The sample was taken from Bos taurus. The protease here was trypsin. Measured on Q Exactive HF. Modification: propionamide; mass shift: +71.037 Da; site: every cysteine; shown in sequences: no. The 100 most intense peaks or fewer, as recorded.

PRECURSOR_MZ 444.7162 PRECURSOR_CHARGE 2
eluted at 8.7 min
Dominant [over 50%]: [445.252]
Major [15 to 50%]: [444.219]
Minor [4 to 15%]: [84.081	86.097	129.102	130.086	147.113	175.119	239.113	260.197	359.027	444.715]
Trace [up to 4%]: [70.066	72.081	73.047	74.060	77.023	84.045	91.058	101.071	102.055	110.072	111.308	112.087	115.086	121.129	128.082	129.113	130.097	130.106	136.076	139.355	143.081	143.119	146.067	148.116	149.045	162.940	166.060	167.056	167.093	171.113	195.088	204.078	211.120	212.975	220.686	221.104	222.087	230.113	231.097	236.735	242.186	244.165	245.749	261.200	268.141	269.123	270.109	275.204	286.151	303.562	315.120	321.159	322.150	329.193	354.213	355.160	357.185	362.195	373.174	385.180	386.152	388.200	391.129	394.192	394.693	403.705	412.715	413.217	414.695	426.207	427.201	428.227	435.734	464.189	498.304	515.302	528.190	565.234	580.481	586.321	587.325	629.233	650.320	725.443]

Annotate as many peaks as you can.
147.113 y1 +K, 260.197 y2 +L, 650.320 y5 +M(ox)QD, 394.192 y6++ +H, 239.113 b2 +TH, 386.152 b3 +M(ox), 629.233 b5 +QD, 315.120 b5++, 129.102 y1-H2O, 130.086 y1-NH3, 242.186 y2-H2O, 586.321 y5-CH4SO, 362.195 y6-CH4SO++, 221.104 b2-H2O, 322.150 b3-CH4SO, 565.234 b5-CH4SO, 74.060 a1, 211.120 a2, 412.715 p-CH4SO++, 444.715 p++, 391.129 internal-M(ox)QD, 528.190 internal-HM(ox)QD, 84.045 imm(Q-NH3), 84.081 imm(K-NH3), 86.097 imm(L/I), 101.071 imm(Q), 110.072 imm(H), 148.116 y1 isotope, 261.200 y2 isotope, 394.693 y6++ isotope, 413.217 p-CH4SO++ isotope, 587.325 y5-CH4SO isotope

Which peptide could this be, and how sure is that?
THM(ox)QDLK
P(correct): 0.98